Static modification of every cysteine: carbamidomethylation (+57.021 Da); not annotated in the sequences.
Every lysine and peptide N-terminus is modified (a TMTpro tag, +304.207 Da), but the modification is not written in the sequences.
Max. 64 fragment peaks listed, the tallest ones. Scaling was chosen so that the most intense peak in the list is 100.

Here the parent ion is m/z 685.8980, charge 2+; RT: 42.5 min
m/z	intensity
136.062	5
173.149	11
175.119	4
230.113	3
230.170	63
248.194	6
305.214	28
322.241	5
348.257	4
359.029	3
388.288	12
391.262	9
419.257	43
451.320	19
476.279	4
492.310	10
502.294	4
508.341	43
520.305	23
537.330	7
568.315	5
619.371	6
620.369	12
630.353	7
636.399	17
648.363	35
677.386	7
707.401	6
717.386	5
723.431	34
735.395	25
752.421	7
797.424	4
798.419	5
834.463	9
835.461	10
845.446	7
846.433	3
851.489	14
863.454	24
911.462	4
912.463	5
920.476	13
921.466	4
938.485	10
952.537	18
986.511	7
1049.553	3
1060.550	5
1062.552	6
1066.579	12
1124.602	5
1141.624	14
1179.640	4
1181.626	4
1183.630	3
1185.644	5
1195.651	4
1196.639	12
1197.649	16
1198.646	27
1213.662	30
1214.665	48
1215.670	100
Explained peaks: 230.11 -> TQ internal, 305.21 -> whole tag, 391.26 -> a1, 419.26 -> b1, 451.32 -> y1, 492.31 -> a2, 502.29 -> b2-H2O, 508.34 -> y2, 520.31 -> b2, 619.37 -> y3-NH3, 620.37 -> a3, 630.35 -> b3-H2O, 636.40 -> y3, 648.36 -> b3, 677.39 -> p-NH3++, 707.40 -> a4, 717.39 -> b4-H2O, 723.43 -> y4, 735.40 -> b4, 834.46 -> y5-NH3, 835.46 -> a5, 845.45 -> b5-H2O, 846.43 -> b5-NH3, 851.49 -> y5, 863.45 -> b5, 920.48 -> b6, 952.54 -> y6
ID: NTQSQGK
ID confidence: almost certain
PTMs: only the fixed ones | Molecular formula: C45[13C]14H101N13[15N]4O19 | Theoretical neutral mass: 1369.7811 Da | Precursor error: +0.3 ppm | Bond coverage: 6 of 6 | Species: Homo sapiens | Measured neutral mass: 1369.781 Da | Order taken from the database: none

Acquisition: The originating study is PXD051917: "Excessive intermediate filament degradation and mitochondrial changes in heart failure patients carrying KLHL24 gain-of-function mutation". The sample under study is from Homo sapiens. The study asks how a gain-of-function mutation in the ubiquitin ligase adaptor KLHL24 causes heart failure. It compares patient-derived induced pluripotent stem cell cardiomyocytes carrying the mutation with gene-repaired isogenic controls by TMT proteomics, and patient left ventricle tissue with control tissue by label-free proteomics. Protease for the digest: trypsin. Recorded with HCD fragmentation (instrument: Orbitrap Exploris 480).